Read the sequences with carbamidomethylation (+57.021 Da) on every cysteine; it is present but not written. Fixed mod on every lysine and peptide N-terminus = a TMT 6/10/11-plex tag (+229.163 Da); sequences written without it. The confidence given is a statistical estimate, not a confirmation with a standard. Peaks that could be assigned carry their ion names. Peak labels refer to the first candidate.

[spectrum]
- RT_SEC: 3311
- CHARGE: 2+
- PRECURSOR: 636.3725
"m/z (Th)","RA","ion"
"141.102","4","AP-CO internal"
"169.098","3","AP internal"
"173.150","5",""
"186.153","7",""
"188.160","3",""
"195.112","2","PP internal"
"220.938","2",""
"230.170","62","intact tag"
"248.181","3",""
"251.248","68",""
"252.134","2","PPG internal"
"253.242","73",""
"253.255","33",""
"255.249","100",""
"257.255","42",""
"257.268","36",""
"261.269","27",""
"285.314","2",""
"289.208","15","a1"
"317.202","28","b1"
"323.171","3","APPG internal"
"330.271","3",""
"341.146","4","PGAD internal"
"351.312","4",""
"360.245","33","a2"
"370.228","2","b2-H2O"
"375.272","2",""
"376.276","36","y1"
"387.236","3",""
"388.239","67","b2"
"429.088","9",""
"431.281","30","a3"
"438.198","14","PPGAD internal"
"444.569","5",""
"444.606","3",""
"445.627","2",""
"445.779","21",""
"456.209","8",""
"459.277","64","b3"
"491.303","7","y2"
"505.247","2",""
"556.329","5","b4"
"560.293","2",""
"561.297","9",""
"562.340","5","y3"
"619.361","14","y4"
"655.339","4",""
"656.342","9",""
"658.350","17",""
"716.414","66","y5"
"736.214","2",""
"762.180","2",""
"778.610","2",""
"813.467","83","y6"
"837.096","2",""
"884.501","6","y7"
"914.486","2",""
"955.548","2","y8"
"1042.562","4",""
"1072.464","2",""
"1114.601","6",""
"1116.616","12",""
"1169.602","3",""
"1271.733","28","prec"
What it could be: {"SAAPPGADK": "99%"}
PTMs: only the fixed ones | Molecular formula: C50[13C]8H96N12[15N]2O17 | Calculated mass: 1270.7287 Da | Precursor error: +1.4 ppm | Intensity explained: 52% | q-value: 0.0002 | From protein: Ribosomal protein S10 (A0A3Q2FWB5) | Protein's organism: Cyprinodon variegatus | Precursor neutral mass: 1270.730 Da | Residues the ladder does not order: none

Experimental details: The sample derives from Cyprinodon variegatus. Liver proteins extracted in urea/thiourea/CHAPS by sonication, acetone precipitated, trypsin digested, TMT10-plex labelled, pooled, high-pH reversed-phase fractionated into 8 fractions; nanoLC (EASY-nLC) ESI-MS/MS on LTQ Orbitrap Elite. Sample details: run type: fraction series; material: liver; sex: male; TMT mix: 5 ethinyl estradiol 100 ng/L pools and 5 solvent control (DMSO) pools; time: 7 days exposure. Protein cleavage by trypsin. Run on LTQ Orbitrap Elite.